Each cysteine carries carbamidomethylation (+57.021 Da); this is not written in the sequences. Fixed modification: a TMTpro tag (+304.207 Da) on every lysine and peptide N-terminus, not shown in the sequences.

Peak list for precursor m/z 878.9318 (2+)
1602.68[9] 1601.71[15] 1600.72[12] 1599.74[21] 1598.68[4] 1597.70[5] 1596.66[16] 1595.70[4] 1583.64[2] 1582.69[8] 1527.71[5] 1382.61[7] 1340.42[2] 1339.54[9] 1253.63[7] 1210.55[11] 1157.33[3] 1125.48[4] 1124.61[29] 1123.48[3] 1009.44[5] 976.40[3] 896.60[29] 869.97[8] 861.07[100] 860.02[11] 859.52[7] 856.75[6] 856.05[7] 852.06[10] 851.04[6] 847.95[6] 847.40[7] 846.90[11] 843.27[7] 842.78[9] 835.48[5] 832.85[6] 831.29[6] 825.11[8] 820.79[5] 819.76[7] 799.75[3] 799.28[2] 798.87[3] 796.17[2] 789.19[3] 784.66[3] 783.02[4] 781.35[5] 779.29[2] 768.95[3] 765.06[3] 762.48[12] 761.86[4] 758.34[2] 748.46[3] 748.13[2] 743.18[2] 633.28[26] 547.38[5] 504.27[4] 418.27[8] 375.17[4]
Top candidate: LESFDLDEEAER
Confidence in the match: almost certain, 99%
Next best: none
Modifications: only the fixed ones
Formula: C69[13C]7H118N16[15N]2O29
Precursor error: +0.2 ppm
Explained intensity: 34%
Backbone bonds with an ion: 10 of 11
Neutral mass: 1755.849 Da
Order not shown by the fragments: A10-E11
Identified fragments:
1602.68[9] [unassigned] 1601.71[15] [unassigned] 1600.72[12] [unassigned] 1599.74[21] [unassigned] 1598.68[4] [unassigned] 1597.70[5] [unassigned] 1596.66[16] [unassigned] 1595.70[4] [unassigned] 1583.64[2] [b11 M+1] 1582.69[8] [b11] 1527.71[5] [unassigned] 1382.61[7] [b9] 1340.42[2] [y11 M+1] 1339.54[9] [y11] 1253.63[7] [b8] 1210.55[11] [y10] 1157.33[3] [unassigned] 1125.48[4] [b7 M+1] 1124.61[29] [b7] 1123.48[3] [y9] 1009.44[5] [b6] 976.40[3] [y8] 896.60[29] [b5] 869.97[8] [parent-H2O++] 861.07[100] [unassigned] 860.02[11] [unassigned] 859.52[7] [unassigned] 856.75[6] [unassigned] 856.05[7] [unassigned] 852.06[10] [unassigned] 851.04[6] [unassigned] 847.95[6] [unassigned] 847.40[7] [unassigned] 846.90[11] [unassigned] 843.27[7] [y7-H2O] 842.78[9] [unassigned] 835.48[5] [unassigned] 832.85[6] [unassigned] 831.29[6] [unassigned] 825.11[8] [unassigned] 820.79[5] [unassigned] 819.76[7] [unassigned] 799.75[3] [unassigned] 799.28[2] [unassigned] 798.87[3] [unassigned] 796.17[2] [unassigned] 789.19[3] [unassigned] 784.66[3] [unassigned] 783.02[4] [unassigned] 781.35[5] [b4] 779.29[2] [unassigned] 768.95[3] [unassigned] 765.06[3] [unassigned] 762.48[12] [unassigned] 761.86[4] [unassigned] 758.34[2] [unassigned] 748.46[3] [unassigned] 748.13[2] [unassigned] 743.18[2] [unassigned] 633.28[26] [y5] 547.38[5] [b2] 504.27[4] [y4] 418.27[8] [b1] 375.17[4] [y3]

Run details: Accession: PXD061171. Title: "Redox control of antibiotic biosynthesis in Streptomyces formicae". Organism: Streptomyces formicae. The peptides come from proteins digested with trypsin. Peptides were fragmented with CID and the spectra were recorded on Orbitrap Eclipse. Fragment masses are of low resolution, good to about 0.5 m/z.